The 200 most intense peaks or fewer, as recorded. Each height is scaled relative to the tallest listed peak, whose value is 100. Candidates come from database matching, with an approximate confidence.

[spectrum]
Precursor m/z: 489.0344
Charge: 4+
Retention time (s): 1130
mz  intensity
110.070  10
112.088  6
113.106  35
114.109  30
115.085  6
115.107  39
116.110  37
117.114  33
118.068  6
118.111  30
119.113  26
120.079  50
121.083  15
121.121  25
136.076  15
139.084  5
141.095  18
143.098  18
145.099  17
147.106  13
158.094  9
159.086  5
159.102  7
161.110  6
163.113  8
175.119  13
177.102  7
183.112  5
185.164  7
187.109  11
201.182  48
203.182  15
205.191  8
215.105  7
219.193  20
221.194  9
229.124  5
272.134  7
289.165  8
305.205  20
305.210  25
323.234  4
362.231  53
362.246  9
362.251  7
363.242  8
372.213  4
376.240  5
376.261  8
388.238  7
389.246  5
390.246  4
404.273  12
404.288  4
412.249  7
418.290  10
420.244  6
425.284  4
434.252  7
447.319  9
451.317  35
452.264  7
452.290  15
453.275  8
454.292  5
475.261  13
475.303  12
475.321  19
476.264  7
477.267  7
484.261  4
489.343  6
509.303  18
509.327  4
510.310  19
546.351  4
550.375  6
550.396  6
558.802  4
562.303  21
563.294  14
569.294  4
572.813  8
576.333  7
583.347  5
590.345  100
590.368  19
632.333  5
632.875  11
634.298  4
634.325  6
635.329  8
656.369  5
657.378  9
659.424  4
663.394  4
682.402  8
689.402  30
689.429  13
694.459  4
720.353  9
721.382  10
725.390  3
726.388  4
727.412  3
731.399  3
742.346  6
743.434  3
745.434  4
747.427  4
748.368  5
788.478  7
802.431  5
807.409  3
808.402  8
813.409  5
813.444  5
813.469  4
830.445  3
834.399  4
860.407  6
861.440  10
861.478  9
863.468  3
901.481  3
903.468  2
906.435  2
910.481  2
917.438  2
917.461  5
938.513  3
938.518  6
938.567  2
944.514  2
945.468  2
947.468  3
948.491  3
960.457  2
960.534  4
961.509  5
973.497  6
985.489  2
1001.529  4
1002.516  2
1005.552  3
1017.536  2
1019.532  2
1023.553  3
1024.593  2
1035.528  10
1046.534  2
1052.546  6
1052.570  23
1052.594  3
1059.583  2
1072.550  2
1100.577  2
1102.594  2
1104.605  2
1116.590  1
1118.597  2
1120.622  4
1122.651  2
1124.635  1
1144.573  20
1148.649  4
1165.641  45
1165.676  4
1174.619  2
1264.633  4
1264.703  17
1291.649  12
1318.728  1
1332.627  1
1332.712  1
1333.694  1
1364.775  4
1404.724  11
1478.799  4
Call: [+304.2054]-GIDVVLNDESK[+304.2054]R (99%)
Chemical formula: C70[13C]14H145N23[15N]2O27; Calculated mass: 1952.1152 Da; Explained intensity: 37%; Observed mass: 1952.108 Da
Identified fragments: {"112.088": "R-NH3 immonium", "113.106": "tag reporter", "114.109": "tag reporter", "115.107": "tag reporter", "116.110": "tag reporter", "117.114": "tag reporter", "118.111": "tag reporter", "119.113": "tag reporter", "121.121": "tag reporter", "158.094": "y1-NH3", "175.119": "y1", "305.210": "intact tag", "362.231": "b1", "412.249": "y4²⁺", "447.319": "a2", "475.321": "b2", "590.345": "b3", "682.402": "y9²⁺", "689.402": "b4", "694.459": "y3", "731.399": "y10-NH3²⁺", "788.478": "b5", "938.518": "y5", "1035.528": "y6-NH3", "1052.570": "y6", "1165.641": "y7", "1264.703": "y8", "1478.799": "y10"}

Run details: The sample was prepared from Arachis hypogaea. Recorded for this sample: run type: fraction series; material: shell; extract: high-pH reversed-phase peptide fraction; itraq channels: mixed treatment conditions. Proteins were digested with trypsin. Data were collected on TripleTOF 5600.